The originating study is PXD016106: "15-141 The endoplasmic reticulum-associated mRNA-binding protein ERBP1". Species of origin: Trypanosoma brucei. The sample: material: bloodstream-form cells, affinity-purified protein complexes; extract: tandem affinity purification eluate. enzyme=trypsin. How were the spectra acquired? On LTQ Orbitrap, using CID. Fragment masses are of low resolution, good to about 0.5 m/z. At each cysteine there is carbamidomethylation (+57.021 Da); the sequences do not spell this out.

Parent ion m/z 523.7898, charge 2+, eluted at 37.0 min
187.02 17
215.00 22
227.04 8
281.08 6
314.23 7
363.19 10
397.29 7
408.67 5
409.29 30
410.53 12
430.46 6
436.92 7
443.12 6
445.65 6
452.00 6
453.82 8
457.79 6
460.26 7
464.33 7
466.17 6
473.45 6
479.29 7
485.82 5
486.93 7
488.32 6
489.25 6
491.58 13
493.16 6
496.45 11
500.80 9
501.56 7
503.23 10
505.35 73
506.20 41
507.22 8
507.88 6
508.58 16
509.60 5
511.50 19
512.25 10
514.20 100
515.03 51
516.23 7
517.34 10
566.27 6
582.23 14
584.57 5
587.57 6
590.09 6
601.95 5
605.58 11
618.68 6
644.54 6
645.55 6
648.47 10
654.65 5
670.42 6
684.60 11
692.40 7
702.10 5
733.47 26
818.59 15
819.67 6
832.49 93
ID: TLVDVGVSEK, 95%
Monoisotopic mass: 1045.5655 Da
Precursor error: -0.5 ppm
Share of listed intensity explained: 21%
Bond coverage: 3 of 9
Protein's organism: Trypanosoma brucei
Measured neutral mass: 1045.565 Da
Residues the ladder does not order: T1-L2, D4-V7, S8-K10
Identified fragments: y3+ 363.19, y7+ 733.47, y8+ 832.49, b2+ 215.00, b3+ 314.23, b7+ 684.60, a2+ 187.02